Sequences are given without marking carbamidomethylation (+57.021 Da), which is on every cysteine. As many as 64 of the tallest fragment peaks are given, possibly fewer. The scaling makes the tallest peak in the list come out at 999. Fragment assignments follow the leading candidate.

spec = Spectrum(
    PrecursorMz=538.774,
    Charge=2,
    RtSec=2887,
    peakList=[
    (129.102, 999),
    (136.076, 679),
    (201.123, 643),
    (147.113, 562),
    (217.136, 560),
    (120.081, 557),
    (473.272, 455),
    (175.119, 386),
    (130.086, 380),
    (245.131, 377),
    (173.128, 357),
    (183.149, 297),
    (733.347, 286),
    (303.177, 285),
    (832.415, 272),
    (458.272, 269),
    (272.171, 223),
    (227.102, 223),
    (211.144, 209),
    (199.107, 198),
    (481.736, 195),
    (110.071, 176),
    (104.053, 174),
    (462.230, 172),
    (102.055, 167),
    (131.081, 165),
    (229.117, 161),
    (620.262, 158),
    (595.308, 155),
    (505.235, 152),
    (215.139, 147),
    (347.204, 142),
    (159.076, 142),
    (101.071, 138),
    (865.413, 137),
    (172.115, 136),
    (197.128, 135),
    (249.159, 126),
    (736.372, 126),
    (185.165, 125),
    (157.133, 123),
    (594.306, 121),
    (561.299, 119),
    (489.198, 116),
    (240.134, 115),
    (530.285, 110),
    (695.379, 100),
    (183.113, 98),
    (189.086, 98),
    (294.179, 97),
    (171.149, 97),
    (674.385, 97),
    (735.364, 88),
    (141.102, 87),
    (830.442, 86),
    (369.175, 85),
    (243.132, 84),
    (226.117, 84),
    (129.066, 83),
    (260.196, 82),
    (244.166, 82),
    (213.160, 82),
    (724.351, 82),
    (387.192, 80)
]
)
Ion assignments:
y1 +R	175.12
y2 +Q	303.18
y4 +SD	505.24
y5 +D	620.26
y6 +L	733.35
y7 +V	832.42
b2 +ML	245.13
a2	217.14
Q immonium	101.07
M immonium	104.05
Candidates:
1) MLVLDSDQR (99%)
PTMs: none
Theoretical neutral mass: 1075.5332 Da
Bond coverage: 6 of 8
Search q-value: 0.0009
Species: Homo sapiens

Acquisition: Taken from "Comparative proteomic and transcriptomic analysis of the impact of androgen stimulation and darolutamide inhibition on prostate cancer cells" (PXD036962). The biological source of the sample is Homo sapiens. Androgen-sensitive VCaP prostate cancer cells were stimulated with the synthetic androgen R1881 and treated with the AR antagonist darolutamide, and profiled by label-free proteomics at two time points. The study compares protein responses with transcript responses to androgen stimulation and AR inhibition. The sample: strain: VCaP; material: prostate cancer cell line. Proteins were proteolysed with trypsin. MS2 spectra: HCD, acquired on Q Exactive Plus.